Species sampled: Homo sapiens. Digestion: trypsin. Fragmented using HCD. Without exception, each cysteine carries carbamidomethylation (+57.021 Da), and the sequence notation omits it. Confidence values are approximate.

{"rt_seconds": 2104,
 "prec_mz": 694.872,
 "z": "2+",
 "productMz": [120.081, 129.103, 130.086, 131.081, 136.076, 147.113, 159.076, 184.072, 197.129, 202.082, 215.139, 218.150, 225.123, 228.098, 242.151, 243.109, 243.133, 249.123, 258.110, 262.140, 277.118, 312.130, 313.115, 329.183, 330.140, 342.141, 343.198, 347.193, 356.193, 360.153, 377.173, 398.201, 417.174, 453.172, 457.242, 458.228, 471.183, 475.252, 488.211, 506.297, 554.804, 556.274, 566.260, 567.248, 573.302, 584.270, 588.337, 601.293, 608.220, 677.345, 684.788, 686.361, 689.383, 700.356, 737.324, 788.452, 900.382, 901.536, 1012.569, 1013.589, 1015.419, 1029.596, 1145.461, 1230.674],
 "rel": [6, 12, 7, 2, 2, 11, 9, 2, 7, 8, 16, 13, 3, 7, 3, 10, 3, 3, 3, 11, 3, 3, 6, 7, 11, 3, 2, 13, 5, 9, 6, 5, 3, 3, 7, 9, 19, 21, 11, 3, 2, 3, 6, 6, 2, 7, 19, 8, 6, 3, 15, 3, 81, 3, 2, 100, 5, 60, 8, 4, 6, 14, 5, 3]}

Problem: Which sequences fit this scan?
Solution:
- ASSNQLVTLQEAK: secure

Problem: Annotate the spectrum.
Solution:
| m/z | ion |
|---|---|
| 129.10 | y1-H2O |
| 130.09 | y1-NH3 |
| 131.08 | a2 |
| 147.11 | y1 |
| 159.08 | b2 |
| 184.07 | SN-H2O internal |
| 197.13 | TL-H2O internal |
| 202.08 | SN internal |
| 215.14 | TL internal |
| 218.15 | y2 |
| 228.10 | b3-H2O |
| 242.15 | QL internal |
| 243.11 | NQ internal |
| 258.11 | QE internal |
| 312.13 | SNQ-H2O internal |
| 329.18 | y3-H2O |
| 330.14 | SNQ internal |
| 342.14 | b4-H2O |
| 343.20 | TLQ internal |
| 347.19 | y3 |
| 356.19 | NQL internal |
| 360.15 | b4 |
| 417.17 | SSNQ internal |
| 457.24 | y4-H2O |
| 458.23 | y4-NH3 |
| 471.18 | b5-NH3 |
| 475.25 | y4 |
| 488.21 | b5 |
| 506.30 | y9-H2O++ |
| 573.30 | a6 |
| 584.27 | b6-NH3 |
| 588.34 | y5 |
| 601.29 | b6 |
| 686.36 | prec-NH3++ |
| 689.38 | y6 |
| 700.36 | b7 |
| 788.45 | y7 |
| 901.54 | y8 |
| 1012.57 | y9-NH3 |
| 1029.60 | y9 |
| 1230.67 | y11 |